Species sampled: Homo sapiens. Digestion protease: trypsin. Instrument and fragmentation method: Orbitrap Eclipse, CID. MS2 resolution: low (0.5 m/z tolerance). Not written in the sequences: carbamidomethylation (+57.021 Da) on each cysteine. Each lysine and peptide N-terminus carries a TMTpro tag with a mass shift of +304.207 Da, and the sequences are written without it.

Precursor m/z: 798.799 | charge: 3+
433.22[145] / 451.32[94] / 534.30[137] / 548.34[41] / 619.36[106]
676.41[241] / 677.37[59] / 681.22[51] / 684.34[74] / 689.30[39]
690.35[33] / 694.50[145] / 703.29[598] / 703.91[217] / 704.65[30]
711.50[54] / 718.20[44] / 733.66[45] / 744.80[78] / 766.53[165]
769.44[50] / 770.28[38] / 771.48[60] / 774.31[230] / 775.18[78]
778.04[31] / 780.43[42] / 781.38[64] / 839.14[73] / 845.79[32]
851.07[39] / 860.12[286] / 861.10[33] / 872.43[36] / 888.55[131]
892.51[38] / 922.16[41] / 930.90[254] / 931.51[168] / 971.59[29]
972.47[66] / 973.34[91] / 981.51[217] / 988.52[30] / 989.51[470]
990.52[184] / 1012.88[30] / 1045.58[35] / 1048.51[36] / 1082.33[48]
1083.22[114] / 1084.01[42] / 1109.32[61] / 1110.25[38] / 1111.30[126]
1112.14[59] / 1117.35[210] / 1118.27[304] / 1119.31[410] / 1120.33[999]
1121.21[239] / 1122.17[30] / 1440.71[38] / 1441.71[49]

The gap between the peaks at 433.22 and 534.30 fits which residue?
That is a gap of 101.08, so it matches threonine (T) (residue mass 101.05).

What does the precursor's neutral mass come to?
2393.375 Da, which is the difference m/z − 1.00728 multiplied by 3.

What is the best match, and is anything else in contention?
1) QTPSGPTKPSEGPAK [confident, 99%]

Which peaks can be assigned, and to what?
433.22 [b1], 451.32 [y1], 534.30 [b2], 619.36 [y3], 676.41 [y4], 677.37 [y4 isotope], 694.50 [b8-18^2+], 703.29 [b8^2+], 711.50 [y8^2+], 839.14 [y11^2+], 860.12 [b11^2+], 872.43 [b6], 888.55 [b12^2+], 892.51 [y6], 930.90 [y13^2+], 981.51 [y14^2+], 989.51 [y7], 990.52 [y7 isotope]

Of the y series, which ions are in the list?
y1, y3, y4, y6, y7, y8, y11, y13 and y14.

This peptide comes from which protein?
Leiomodin-1 (LMOD1, P29536), residues 294 to 308.

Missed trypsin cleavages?
None were missed.